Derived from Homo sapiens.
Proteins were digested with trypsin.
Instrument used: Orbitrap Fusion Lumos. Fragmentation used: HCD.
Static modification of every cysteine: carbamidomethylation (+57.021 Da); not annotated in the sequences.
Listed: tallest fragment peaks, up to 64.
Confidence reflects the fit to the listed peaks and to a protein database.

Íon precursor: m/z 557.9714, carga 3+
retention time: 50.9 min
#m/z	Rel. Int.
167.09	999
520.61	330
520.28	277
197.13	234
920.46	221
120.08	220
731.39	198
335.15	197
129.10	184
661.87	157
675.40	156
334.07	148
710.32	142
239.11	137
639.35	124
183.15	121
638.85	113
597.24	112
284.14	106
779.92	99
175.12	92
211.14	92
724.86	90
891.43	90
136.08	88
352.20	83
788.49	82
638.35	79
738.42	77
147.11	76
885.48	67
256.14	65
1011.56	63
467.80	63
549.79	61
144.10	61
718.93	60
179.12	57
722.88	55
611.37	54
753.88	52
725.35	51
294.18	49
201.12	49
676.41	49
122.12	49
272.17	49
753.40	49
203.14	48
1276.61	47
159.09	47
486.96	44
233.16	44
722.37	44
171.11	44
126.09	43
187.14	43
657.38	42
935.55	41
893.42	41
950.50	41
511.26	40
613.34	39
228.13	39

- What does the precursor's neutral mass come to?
  Mass (neutral) 1670.892 Da, computed as (m/z − 1.00728) × 3.

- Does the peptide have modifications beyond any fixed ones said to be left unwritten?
  Modifications to report: none.

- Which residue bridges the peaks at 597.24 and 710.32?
  Here the gap is 113.08, a match for leucine or isoleucine (L/I) with its residue mass of 113.08.

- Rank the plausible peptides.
  1) IPWVQKPIIFDCR (prob. 0.99)

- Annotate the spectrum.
  120.08: imm(F); 159.09: imm(W); 175.12: y1+; 183.15: a2+; 211.14: b2+; 335.15: y2+; 511.26: int PWVQ; 520.28: y12+++; 520.61: y12+++ isotope; 597.24: y4+; 638.35: y10++; 638.85: y10++ isotope; 639.35: y10++ 2nd isotope; 710.32: y5+; 722.37: y11-H2O++; 722.88: y11-NH3++; 731.39: y11++; 779.92: y12++; 920.46: y7+